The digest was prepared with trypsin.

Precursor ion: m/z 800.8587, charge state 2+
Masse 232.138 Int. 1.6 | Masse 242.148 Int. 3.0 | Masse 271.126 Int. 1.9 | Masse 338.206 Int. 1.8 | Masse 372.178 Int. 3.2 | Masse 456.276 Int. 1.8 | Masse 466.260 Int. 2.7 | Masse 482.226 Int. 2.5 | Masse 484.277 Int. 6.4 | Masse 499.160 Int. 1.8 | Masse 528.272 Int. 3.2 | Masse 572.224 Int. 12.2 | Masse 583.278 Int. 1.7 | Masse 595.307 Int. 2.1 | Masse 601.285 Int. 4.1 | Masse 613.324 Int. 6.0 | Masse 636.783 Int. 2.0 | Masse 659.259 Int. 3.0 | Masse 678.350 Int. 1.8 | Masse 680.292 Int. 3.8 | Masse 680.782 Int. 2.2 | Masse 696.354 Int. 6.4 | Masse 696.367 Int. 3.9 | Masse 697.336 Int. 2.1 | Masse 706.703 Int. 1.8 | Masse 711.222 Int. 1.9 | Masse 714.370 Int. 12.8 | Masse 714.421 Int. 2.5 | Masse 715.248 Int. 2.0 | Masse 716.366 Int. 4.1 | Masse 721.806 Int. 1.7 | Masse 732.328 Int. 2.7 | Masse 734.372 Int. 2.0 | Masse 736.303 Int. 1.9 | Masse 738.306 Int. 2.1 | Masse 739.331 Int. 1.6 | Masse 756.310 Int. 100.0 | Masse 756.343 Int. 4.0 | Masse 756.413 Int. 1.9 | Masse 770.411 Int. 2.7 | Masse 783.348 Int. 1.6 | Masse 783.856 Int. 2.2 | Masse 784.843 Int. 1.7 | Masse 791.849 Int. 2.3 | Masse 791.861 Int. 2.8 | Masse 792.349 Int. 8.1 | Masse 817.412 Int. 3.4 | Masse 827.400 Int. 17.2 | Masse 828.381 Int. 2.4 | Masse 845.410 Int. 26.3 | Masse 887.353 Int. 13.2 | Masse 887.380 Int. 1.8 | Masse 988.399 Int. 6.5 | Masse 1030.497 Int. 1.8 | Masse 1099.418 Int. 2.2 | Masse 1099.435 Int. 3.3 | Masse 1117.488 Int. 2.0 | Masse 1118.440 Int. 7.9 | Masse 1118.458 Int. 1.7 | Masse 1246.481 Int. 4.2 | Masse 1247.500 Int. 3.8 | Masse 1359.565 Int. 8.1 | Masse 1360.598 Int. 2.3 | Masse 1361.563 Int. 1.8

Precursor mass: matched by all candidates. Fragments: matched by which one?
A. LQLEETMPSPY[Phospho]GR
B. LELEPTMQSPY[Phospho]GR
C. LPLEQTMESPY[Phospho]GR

Best fit: A
Matching the b and y ions to the spectrum gives 14 for A, 3 for B and 3 for C.

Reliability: 0.99
Identified fragments: y6 (756.310) | b7 (845.410) | b7-H2O (827.400) | y7 (887.353) | b6 (714.370) | y4 (572.224) | precursor-NH3++ (792.349) | y11 (1359.565) | y8 (988.399) | b4 (484.277) | b6-H2O (696.354) | b5 (613.324) | y10 (1246.481) | y11++ (680.292) | a7 (817.412) | y9-H2O (1099.435) | internal LEE (372.178) | y5 (659.259) | b2 (242.148) | b4-H2O (466.260) | b7-NH3 (828.381) | precursor-H2O++ (791.849) | b6-NH3 (697.336) | y6-H2O (738.306) | b5-H2O (595.307) | b3-NH3 (338.206) | y2 (232.138)